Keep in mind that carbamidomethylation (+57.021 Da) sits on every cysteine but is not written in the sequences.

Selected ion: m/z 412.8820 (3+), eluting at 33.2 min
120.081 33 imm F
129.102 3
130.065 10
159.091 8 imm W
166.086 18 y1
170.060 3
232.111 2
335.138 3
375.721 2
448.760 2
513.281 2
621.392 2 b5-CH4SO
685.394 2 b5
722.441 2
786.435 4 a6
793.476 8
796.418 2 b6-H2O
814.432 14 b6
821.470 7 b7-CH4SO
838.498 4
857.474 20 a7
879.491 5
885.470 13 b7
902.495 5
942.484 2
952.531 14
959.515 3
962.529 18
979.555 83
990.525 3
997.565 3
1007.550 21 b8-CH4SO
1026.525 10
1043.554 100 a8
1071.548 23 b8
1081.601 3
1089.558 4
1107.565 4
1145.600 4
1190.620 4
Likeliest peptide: M(ox)PRRKEAWF
Chance of being right: 95%
PTMs: oxidation on M1; Share of listed intensity explained: 56%; Precursor neutral mass: 1235.624 Da; Residues whose order the peaks leave open: M1-K5

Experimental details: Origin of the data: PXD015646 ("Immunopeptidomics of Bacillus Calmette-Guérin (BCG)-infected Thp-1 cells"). Conditions of this sample: organism: Homo sapiens infected with Mycobacterium bovis BCG; strain: THP-1; material: macrophage-like cells (PMA-differentiated); treatment: infection with BCG-GFP; extract: HLA class I-bound peptides (W6/32 immunoprecipitation); fraction: pooled even HPLC fractions. No enzymatic digestion preceded the measurement of these peptides. Spectrometer: Orbitrap Fusion Lumos.